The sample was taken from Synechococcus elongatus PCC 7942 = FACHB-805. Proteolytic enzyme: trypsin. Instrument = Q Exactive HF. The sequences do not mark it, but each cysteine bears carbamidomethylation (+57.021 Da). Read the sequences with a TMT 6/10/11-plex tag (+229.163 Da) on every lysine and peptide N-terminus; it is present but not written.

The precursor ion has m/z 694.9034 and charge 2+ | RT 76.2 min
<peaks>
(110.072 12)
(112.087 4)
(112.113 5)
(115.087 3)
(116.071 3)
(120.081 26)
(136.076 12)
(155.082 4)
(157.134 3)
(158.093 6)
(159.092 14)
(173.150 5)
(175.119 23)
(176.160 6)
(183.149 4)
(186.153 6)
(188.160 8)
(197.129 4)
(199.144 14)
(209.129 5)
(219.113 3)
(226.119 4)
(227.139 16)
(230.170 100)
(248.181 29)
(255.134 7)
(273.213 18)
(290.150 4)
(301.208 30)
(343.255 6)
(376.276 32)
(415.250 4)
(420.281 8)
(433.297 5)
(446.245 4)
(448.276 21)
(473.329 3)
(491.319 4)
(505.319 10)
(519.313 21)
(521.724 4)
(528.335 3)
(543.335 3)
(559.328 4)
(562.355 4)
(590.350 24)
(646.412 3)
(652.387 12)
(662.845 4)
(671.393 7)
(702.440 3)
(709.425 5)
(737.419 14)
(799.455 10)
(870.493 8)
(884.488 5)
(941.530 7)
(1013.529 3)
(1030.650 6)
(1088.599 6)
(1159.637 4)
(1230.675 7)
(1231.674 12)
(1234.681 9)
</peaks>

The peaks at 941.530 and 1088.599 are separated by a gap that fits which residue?
Observed 147.069, residue mass 147.068, matched to phenylalanine (F).

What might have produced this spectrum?
AFAAFFEK
Estimated confidence: very high
Alternatives: -

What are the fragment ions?
F immonium (120.081) | whole tag (230.170) | a1 (273.213) | FAA internal (290.150) | b1 (301.208) | y1 (376.276) | a2 (420.281) | b2 (448.276) | a3 (491.319) | y2 (505.319) | b3 (519.313) | a4 (562.355) | b4 (590.350) | y3 (652.387) | a5 (709.425) | b5 (737.419) | y4 (799.455) | y5 (870.493) | b6 (884.488) | y6 (941.530) | b7 (1013.529) | y7 (1088.599)

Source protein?
Homoserine kinase (thrB, Q31N99), residues 64 to 71.

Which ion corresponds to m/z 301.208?
At m/z 301.208 the ion is b1, which denotes the first residue (A), charge 1+.

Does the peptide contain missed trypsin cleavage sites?
The peptide contains none.

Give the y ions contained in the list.
y1, y2, y3, y4, y5, y6 and y7.